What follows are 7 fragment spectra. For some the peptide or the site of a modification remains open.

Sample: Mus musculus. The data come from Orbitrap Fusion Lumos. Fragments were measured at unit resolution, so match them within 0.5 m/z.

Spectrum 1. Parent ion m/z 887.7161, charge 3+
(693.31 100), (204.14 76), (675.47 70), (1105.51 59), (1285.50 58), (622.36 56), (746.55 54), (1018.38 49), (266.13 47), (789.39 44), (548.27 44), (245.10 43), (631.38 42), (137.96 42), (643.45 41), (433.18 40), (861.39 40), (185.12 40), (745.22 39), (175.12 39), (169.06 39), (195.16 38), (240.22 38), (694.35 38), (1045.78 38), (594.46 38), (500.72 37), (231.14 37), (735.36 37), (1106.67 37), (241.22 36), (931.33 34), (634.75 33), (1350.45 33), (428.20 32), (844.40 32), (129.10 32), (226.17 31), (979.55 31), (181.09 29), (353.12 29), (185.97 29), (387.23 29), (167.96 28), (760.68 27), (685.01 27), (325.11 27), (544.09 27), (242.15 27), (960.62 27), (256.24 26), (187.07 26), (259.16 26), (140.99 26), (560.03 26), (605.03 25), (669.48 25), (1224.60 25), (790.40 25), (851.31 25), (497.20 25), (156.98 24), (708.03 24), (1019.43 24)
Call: none found

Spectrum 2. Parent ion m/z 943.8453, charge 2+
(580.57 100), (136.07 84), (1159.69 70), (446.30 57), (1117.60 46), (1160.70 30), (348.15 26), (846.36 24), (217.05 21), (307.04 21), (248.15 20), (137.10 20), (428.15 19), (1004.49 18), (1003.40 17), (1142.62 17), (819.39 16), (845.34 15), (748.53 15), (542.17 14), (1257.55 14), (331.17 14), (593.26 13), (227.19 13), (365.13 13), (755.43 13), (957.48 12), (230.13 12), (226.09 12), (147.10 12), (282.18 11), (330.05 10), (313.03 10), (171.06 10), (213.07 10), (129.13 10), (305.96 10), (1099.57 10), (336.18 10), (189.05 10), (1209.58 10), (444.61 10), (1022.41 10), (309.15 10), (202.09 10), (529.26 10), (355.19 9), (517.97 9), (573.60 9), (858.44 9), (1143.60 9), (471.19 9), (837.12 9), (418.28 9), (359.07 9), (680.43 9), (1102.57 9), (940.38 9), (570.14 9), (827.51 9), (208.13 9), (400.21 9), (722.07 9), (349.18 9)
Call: SENSSTQS[Phospho]S[Phospho]PEM[Oxidation]PTTK
Est. probability: 35%
Close rivals: SENSST[Phospho]QSS[Phospho]PEM[Oxidation]PTTK, probability 30%; SENSS[Phospho]TQSS[Phospho]PEM[Oxidation]PTTK, probability 20%; SENS[Phospho]STQSS[Phospho]PEM[Oxidation]PTTK, probability 5%
Ions assigned under the best match:
(580.57 100) none, (136.07 84) none, (1159.69 70) none, (446.30 57) y(4), (1117.60 46) none, (1160.70 30) none, (348.15 26) none, (846.36 24) none, (217.05 21) b(2), (307.04 21) none, (248.15 20) y(2), (137.10 20) none, (428.15 19) none, (1004.49 18) none, (1003.40 17) none, (1142.62 17) none, (819.39 16) y(7), (845.34 15) none, (748.53 15) none, (542.17 14) none, (1257.55 14) none, (331.17 14) b(3) or y(3)-H2O, (593.26 13) y(5), (227.19 13) none, (365.13 13) none, (755.43 13) none, (957.48 12) none, (230.13 12) y(2)-H2O, (226.09 12) none, (147.10 12) y(1), (282.18 11) none, (330.05 10) none, (313.03 10) b(3)-H2O, (171.06 10) none, (213.07 10) none, (129.13 10) y(1)-H2O, (305.96 10) none, (1099.57 10) none, (336.18 10) none, (189.05 10) a(2), (1209.58 10) none, (444.61 10) none, (1022.41 10) none, (309.15 10) none, (202.09 10) none, (529.26 10) none, (355.19 9) none, (517.97 9) none, (573.60 9) none, (858.44 9) none, (1143.60 9) none, (471.19 9) none, (837.12 9) none, (418.28 9) b(4), (359.07 9) none, (680.43 9) none, (1102.57 9) none, (940.38 9) none, (570.14 9) none, (827.51 9) none, (208.13 9) none, (400.21 9) b(4)-H2O, (722.07 9) none, (349.18 9) y(3)

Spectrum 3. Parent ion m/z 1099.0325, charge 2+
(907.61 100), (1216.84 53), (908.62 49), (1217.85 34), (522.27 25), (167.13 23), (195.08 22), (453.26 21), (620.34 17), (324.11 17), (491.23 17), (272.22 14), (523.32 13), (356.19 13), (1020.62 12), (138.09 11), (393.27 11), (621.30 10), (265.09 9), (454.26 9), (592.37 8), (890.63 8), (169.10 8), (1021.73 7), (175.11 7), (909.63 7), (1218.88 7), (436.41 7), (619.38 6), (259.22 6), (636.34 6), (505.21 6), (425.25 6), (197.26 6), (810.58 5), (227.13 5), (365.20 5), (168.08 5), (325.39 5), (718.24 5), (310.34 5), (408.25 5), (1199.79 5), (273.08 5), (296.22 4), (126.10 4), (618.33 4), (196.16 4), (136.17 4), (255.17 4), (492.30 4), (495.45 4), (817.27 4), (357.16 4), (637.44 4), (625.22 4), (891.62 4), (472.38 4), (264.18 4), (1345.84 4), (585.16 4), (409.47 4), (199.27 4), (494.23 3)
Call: [Gln->pyro-Glu]-QSYPS[Phospho]PEEPVLPPQLSLPR
Est. probability: 75%
Close rivals: [Gln->pyro-Glu]-QSY[Phospho]PSPEEPVLPPQLSLPR, probability 15%; [Gln->pyro-Glu]-QS[Phospho]YPSPEEPVLPPQLSLPR, probability 5%
Ions assigned under the best match:
(907.61 100) y(8), (1216.84 53) y(11), (908.62 49) y(8) M+1, (1217.85 34) y(11) M+1, (522.27 25) none, (167.13 23) none, (195.08 22) none, (453.26 21) none, (620.34 17) none, (324.11 17) none, (491.23 17) none, (272.22 14) y(2), (523.32 13) none, (356.19 13) none, (1020.62 12) y(9), (138.09 11) none, (393.27 11) none, (621.30 10) none, (265.09 9) none, (454.26 9) none, (592.37 8) none, (890.63 8) y(8)-NH3, (169.10 8) none, (1021.73 7) y(9) M+1, (175.11 7) y(1), (909.63 7) none, (1218.88 7) none, (436.41 7) none, (619.38 6) none, (259.22 6) none, (636.34 6) none, (505.21 6) none, (425.25 6) none, (197.26 6) none, (810.58 5) y(7), (227.13 5) none, (365.20 5) none, (168.08 5) none, (325.39 5) none, (718.24 5) none, (310.34 5) none, (408.25 5) none, (1199.79 5) y(11)-NH3, (273.08 5) none, (296.22 4) none, (126.10 4) none, (618.33 4) none, (196.16 4) none, (136.17 4) Y immonium, (255.17 4) y(2)-NH3, (492.30 4) none, (495.45 4) none, (817.27 4) none, (357.16 4) none, (637.44 4) none, (625.22 4) b(6)-H3PO4, (891.62 4) y(8)-NH3 M+1, (472.38 4) y(4), (264.18 4) none, (1345.84 4) y(12), (585.16 4) none, (409.47 4) none, (199.27 4) none, (494.23 3) none

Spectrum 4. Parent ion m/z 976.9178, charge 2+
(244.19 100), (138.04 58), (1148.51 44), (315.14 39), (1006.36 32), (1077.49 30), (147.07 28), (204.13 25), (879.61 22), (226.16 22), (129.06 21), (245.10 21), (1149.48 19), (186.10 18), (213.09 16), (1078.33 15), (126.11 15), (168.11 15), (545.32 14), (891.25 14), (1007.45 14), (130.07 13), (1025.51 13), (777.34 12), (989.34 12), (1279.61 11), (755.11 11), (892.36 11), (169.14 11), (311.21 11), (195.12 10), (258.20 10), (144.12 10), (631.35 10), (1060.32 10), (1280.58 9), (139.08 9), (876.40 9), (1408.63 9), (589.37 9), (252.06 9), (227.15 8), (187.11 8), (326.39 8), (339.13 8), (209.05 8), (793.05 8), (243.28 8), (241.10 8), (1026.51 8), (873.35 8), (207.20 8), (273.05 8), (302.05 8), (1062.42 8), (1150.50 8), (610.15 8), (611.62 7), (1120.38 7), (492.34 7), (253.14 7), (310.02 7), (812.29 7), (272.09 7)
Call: [Ammonia-loss]-QNLEGDHNDAAMETEAPK
Est. probability: 99%
Close rivals: n/a
Modified residues: ammonia loss on the N-terminus
Stretches of unproven order: Q1-L3, E4-H7, T14-E15
Ions assigned:
(244.19 100) y(2), (138.04 58) none, (1148.51 44) b(11), (315.14 39) y(3), (1006.36 32) b(9), (1077.49 30) b(10), (147.07 28) y(1), (204.13 25) none, (879.61 22) none, (226.16 22) b(2) or y(2)-H2O, (129.06 21) y(1)-H2O, (245.10 21) none, (1149.48 19) b(11) M+1, (186.10 18) none, (213.09 16) none, (1078.33 15) b(10) M+1, (126.11 15) none, (168.11 15) none, (545.32 14) y(5), (891.25 14) b(8), (1007.45 14) b(9) M+1, (130.07 13) none, (1025.51 13) none, (777.34 12) b(7), (989.34 12) b(9)-NH3, (1279.61 11) b(12), (755.11 11) none, (892.36 11) none, (169.14 11) none, (311.21 11) a(3), (195.12 10) none, (258.20 10) none, (144.12 10) none, (631.35 10) none, (1060.32 10) none, (1280.58 9) b(12) M+1, (139.08 9) none, (876.40 9) y(8), (1408.63 9) b(13), (589.37 9) none, (252.06 9) none, (227.15 8) none, (187.11 8) none, (326.39 8) none, (339.13 8) b(3), (209.05 8) b(2)-NH3, (793.05 8) none, (243.28 8) none, (241.10 8) none, (1026.51 8) none, (873.35 8) b(8)-H2O, (207.20 8) none, (273.05 8) none, (302.05 8) none, (1062.42 8) y(10), (1150.50 8) none, (610.15 8) none, (611.62 7) none, (1120.38 7) none, (492.34 7) none, (253.14 7) none, (310.02 7) none, (812.29 7) none, (272.09 7) none

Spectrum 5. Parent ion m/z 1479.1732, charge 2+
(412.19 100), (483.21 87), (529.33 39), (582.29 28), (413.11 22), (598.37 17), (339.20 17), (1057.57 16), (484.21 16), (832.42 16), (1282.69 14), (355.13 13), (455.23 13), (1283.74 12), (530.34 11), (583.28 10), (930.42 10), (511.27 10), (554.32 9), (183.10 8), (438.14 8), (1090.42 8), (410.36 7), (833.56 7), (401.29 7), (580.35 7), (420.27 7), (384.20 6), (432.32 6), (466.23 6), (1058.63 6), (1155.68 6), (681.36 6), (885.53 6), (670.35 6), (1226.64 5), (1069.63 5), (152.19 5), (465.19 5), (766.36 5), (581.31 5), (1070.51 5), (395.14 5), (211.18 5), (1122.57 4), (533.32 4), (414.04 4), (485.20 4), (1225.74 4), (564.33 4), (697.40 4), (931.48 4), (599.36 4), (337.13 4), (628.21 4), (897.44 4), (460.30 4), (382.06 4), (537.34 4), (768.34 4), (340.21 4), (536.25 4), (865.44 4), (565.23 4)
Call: [Gln->pyro-Glu]-QENGAVVPLQAGDGEEGPAPQPHS[Phospho]PPSTK
Est. probability: 99%
Close rivals: n/a
Modified residues: cyclisation to pyroglutamate on the N-terminus and phosphorylation on S24
Stretches of unproven order: Q1-N3, P8-P18, P20-Q21, P22-S24, P26-K29
Ions assigned:
(412.19 100) b(4), (483.21 87) b(5), (529.33 39) y(5), (582.29 28) b(6), (413.11 22) b(4) M+1, (598.37 17) y(6)-H3PO4, (339.20 17) none, (1057.57 16) y(10)-H3PO4, (484.21 16) b(5) M+1, (832.42 16) y(8)-H3PO4, (1282.69 14) y(13)-H3PO4, (355.13 13) b(3), (455.23 13) a(5), (1283.74 12) y(13)-H3PO4 M+1, (530.34 11) y(5) M+1, (583.28 10) b(6) M+1, (930.42 10) y(8), (511.27 10) y(5)-H2O, (554.32 9) a(6), (183.10 8) none, (438.14 8) none, (1090.42 8) none, (410.36 7) none, (833.56 7) y(8)-H3PO4 M+1, (401.29 7) none, (580.35 7) none, (420.27 7) none, (384.20 6) a(4), (432.32 6) y(4), (466.23 6) b(5)-NH3, (1058.63 6) none, (1155.68 6) y(10), (681.36 6) b(7), (885.53 6) y(18)-H3PO4^2, (670.35 6) none, (1226.64 5) y(11), (1069.63 5) none, (152.19 5) none, (465.19 5) b(5)-H2O, (766.36 5) none, (581.31 5) none, (1070.51 5) none, (395.14 5) b(4)-NH3, (211.18 5) none, (1122.57 4) none, (533.32 4) none, (414.04 4) none, (485.20 4) none, (1225.74 4) y(12)-H3PO4, (564.33 4) b(6)-H2O, (697.40 4) none, (931.48 4) y(8) M+1, (599.36 4) y(6)-H3PO4 M+1, (337.13 4) b(3)-H2O, (628.21 4) none, (897.44 4) none, (460.30 4) none, (382.06 4) none, (537.34 4) none, (768.34 4) none, (340.21 4) none, (536.25 4) none, (865.44 4) none, (565.23 4) none

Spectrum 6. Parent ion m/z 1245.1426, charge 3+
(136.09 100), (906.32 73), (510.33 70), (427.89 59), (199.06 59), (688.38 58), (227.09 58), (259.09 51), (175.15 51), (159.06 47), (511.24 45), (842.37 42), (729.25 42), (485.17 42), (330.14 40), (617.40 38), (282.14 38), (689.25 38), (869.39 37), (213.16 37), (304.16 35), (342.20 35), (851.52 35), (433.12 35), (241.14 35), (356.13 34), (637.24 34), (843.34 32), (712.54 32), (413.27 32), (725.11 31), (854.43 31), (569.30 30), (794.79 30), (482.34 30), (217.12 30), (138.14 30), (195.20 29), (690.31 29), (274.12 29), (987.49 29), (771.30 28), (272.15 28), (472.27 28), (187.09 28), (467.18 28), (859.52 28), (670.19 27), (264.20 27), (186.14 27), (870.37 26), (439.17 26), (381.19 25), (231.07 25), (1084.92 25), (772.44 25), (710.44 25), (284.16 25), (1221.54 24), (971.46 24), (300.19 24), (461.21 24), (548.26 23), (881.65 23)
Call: no peptide assigned

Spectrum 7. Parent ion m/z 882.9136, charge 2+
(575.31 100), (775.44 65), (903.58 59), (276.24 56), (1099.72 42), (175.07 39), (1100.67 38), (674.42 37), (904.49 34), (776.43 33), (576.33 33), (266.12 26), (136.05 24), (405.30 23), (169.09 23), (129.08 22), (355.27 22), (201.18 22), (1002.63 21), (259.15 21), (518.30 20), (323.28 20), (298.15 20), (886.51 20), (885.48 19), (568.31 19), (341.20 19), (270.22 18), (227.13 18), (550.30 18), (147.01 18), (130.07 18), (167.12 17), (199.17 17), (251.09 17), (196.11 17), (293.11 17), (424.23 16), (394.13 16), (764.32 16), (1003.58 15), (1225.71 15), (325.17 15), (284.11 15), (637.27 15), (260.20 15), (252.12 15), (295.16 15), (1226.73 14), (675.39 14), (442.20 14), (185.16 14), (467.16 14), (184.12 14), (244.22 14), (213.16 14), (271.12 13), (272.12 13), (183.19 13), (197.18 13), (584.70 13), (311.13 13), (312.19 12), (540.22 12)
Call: [Gln->pyro-Glu]-QSVGSGS[Phospho]PVQTVGLETR
Est. probability: 95%
Close rivals: n/a
Modified residues: cyclisation to pyroglutamate on the N-terminus and phosphorylation on S7
Stretches of unproven order: Q1-S2, G6-S7
Ions assigned:
(575.31 100) y(5), (775.44 65) y(7), (903.58 59) y(8), (276.24 56) y(2), (1099.72 42) y(10), (175.07 39) y(1), (1100.67 38) none, (674.42 37) y(6), (904.49 34) y(8) M+1, (776.43 33) y(7) M+1, (576.33 33) y(5) M+1, (266.12 26) none, (136.05 24) none, (405.30 23) y(3), (169.09 23) none, (129.08 22) none, (355.27 22) b(4), (201.18 22) none, (1002.63 21) y(9), (259.15 21) y(2)-NH3, (518.30 20) y(4), (323.28 20) none, (298.15 20) b(3), (886.51 20) y(8)-NH3, (885.48 19) y(8)-H2O, (568.31 19) b(7)-H3PO4, (341.20 19) none, (270.22 18) a(3), (227.13 18) none, (550.30 18) none, (147.01 18) none, (130.07 18) none, (167.12 17) none, (199.17 17) b(2), (251.09 17) none, (196.11 17) none, (293.11 17) none, (424.23 16) b(5)-H2O, (394.13 16) none, (764.32 16) b(9)-H3PO4, (1003.58 15) y(9) M+1, (1225.71 15) y(12)-H3PO4, (325.17 15) none, (284.11 15) none, (637.27 15) none, (260.20 15) none, (252.12 15) none, (295.16 15) none, (1226.73 14) y(12)-H3PO4 M+1, (675.39 14) y(6) M+1, (442.20 14) b(5), (185.16 14) none, (467.16 14) none, (184.12 14) none, (244.22 14) none, (213.16 14) none, (271.12 13) none, (272.12 13) none, (183.19 13) none, (197.18 13) none, (584.70 13) none, (311.13 13) none, (312.19 12) none, (540.22 12) none